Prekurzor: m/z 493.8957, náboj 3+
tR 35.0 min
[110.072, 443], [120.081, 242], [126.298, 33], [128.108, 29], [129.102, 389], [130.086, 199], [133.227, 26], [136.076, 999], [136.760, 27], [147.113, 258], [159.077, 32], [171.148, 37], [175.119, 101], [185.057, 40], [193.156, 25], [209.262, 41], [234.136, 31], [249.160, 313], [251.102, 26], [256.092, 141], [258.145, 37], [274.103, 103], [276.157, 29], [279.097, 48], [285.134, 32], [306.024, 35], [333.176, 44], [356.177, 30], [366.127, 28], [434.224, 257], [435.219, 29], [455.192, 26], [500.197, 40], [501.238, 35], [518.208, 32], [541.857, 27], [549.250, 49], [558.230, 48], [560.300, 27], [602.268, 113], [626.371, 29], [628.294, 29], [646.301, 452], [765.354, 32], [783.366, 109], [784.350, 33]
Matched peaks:
147.113,y_1 +K
276.157,y_2 +E
333.176,y_3 +G
434.224,y_4 +T
549.250,y_5 +D
646.301,y_6 +P
783.366,y_7 +H
501.238,y_9^2 +AF
602.268,y_11^2 +DS
129.102,y_1-H2O
130.086,y_1-NH3
258.145,y_2-H2O
628.294,y_6-H2O
765.354,y_7-H2O
249.160,a_2
159.077,internal SA
251.102,internal YD-CO
256.092,internal DSA-H2O
274.103,internal DSA
279.097,internal YD
285.134,internal FH
366.127,internal YDS
500.197,internal PDTGE
110.072,immonium H
120.081,immonium F
136.076,immonium Y
Putative peptide: LYDSAFHPDTGEK
Reliability: 75%
Alternatives: IYDSAFHPDTGEK, probability 20%
Precursor neutral mass: 1478.665 Da

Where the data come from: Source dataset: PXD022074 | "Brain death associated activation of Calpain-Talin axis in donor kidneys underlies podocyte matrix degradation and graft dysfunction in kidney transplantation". Taxonomy: Homo sapiens. Recorded for this sample: run type: fraction series; material: kidney cortex biopsy, pooled; fraction: gel slice 16. Protease used: trypsin. These spectra were measured on Q Exactive HF.